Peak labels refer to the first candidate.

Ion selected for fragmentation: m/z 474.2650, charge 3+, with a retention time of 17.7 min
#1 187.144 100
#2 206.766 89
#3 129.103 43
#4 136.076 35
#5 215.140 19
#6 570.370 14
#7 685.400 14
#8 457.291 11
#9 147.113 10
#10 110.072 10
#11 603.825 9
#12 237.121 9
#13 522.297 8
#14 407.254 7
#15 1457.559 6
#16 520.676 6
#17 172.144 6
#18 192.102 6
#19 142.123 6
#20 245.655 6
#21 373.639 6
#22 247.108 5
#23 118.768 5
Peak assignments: y1 (147.113), y4 (457.291), y5 (570.370), y6 (685.400), y7 2+ (407.254), y9 2+ (522.297), y10 2+ (603.825), b2 (215.140), y1-H2O (129.103), a2 (187.144), Y immonium (136.076)
Proposed peptides:
- TIYTEKDIGRPK (99%)
PTMs: none; Precursor mass error: +0.7 ppm; Share of listed intensity explained: 63%; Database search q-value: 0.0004; From protein: Molybdopterin biosynthesis protein MoeB (PFDSM3638_06430, A0A5C0XVV2); Species: Pyrococcus furiosus; Precursor neutral mass: 1419.773 Da

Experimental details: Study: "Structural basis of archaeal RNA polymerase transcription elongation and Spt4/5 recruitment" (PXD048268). The specimen is from Pyrococcus furiosus. Sample details: material: His-tag affinity eluate from cell lysate; genotype: His-tagged rpoD (RNA polymerase subunit D); treatment: pulldown bait: His-tagged RNA polymerase; time: 12 hours growth; medium: half-strength SME with yeast extract, peptone, pyruvate; setting: 95 °C, anaerobic. Protease for the digest: trypsin. Recorded on Q Exactive HF.